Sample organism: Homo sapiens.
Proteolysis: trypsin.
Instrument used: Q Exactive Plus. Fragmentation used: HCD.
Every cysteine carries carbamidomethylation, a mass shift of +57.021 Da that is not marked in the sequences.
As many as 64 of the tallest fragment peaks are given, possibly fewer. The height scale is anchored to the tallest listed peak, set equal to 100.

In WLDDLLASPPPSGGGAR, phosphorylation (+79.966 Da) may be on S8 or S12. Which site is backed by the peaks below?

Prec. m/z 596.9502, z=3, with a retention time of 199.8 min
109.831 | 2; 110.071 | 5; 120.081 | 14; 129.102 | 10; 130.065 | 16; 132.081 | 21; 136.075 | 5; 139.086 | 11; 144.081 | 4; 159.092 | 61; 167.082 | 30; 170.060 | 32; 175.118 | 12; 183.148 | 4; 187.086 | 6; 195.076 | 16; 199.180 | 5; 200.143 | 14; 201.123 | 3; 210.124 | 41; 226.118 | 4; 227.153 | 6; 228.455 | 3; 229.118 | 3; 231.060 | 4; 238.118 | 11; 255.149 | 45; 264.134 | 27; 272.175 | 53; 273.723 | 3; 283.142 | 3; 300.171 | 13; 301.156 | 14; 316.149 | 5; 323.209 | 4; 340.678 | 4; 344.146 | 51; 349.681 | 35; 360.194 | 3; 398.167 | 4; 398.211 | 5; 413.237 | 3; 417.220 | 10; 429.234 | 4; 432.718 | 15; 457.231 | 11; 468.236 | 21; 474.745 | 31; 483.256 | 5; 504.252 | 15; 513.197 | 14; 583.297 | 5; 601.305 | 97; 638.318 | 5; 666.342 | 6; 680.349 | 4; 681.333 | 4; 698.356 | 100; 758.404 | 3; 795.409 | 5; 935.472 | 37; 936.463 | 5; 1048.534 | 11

Evidence: y8^2 at 349.681, y7 at 601.305 and y8 at 698.356. Fits S8. Does not fit S12. The site is S8: WLDDLLAS[+79.9663]PPPSGGGAR.

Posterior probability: 99%
Peak identities: y8 (698.356), y7 (601.305), imm W (159.092), a2 (272.175), int(LDD) (344.146), y11-98 (935.472), y8^2 (349.681), y11-98^2 (468.236), y10-98^2 (432.718), y6 (504.252), y7^2 (301.156), b2 (300.171), y1 (175.118), int(LDDL) (457.231), y5 (417.220), y9^2 (398.211), y9 (795.409), y7-18 (583.297), y8-18^2 (340.678), y8-17 (681.333), int(DD) (231.060), y8-18 (680.349), int(LD) (229.118), int(DLLA) (413.237), y4 (360.194), int(LD-28) (201.123)